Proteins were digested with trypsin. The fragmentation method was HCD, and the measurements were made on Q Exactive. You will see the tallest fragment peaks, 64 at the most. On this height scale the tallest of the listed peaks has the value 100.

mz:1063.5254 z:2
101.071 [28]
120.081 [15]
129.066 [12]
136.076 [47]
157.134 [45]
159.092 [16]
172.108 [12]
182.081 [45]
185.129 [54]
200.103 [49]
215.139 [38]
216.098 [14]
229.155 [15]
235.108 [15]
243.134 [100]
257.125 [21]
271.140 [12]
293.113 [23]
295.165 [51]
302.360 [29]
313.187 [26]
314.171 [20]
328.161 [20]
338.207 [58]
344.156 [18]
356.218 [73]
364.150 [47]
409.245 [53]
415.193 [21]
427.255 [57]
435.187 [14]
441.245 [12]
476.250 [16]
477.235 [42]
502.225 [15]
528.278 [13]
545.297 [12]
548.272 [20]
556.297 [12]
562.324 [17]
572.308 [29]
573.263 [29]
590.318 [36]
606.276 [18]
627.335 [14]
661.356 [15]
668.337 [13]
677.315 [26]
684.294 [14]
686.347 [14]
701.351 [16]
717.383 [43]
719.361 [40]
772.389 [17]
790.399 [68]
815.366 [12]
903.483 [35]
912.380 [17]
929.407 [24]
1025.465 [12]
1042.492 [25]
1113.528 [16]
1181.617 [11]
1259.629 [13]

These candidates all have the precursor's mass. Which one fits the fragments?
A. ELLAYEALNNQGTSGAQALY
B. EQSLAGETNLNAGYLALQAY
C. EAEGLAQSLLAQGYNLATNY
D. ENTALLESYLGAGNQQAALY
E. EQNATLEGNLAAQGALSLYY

A - ELLAYEALNNQGTSGAQALY. Matches among the b and y ions: 10 for A, 1 for B, 1 for C, 2 for D and 1 for E.

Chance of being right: 99%
Assigned peaks:
182.081 → y1
295.165 → y2
243.134 → b2
356.218 → b3
427.255 → b4
590.318 → b5
719.361 → b6
790.399 → b7
903.483 → b8
1259.629 → b11
476.250 → y4-H2O
477.235 → y4-NH3
548.272 → y5-NH3
338.207 → b3-H2O
409.245 → b4-H2O
572.308 → b5-H2O
701.351 → b6-H2O
772.389 → b7-H2O
215.139 → a2
562.324 → a5
129.066 → GA internal
157.134 → LA-CO internal
172.108 → AQ-CO internal
185.129 → LA internal
200.103 → AQ internal
216.098 → SGA internal
235.108 → AY internal
257.125 → GAQ internal
271.140 → AQA internal
293.113 → YE internal
313.187 → QAL internal
314.171 → EAL internal
328.161 → GAQA internal
344.156 → SGAQ internal
364.150 → AYE internal
435.187 → AYEA internal
101.071 → immonium Q
136.076 → immonium Y